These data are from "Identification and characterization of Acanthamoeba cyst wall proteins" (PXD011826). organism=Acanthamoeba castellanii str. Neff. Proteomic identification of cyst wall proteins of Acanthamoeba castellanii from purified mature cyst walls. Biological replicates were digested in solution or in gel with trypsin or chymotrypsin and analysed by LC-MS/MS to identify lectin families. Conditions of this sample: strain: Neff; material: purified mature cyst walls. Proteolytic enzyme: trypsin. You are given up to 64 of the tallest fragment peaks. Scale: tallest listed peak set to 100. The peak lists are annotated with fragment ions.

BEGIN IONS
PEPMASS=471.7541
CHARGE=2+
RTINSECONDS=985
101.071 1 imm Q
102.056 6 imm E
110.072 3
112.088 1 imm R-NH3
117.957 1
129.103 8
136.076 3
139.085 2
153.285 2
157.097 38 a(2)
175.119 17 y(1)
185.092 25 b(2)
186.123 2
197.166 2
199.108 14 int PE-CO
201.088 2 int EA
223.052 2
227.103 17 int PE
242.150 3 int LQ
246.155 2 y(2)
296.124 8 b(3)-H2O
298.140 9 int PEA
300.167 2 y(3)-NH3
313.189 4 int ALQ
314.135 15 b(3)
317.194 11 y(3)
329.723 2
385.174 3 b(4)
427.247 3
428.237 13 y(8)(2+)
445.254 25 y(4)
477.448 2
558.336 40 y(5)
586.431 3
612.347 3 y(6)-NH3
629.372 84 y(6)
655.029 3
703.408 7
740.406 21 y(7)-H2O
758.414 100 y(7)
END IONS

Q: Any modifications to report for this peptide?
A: No reportable modification.

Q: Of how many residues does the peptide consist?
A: It contains 9 residues.

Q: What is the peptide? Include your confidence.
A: SPEALQAAR
Certainty: 0.99

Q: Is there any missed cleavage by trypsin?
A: No, none.

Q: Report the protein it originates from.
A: Zinc finger protein (ACA1_174790, L8HHX8), residues 36 to 44.

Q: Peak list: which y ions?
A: y1, y2, y3, y4, y5, y6, y7 and y8.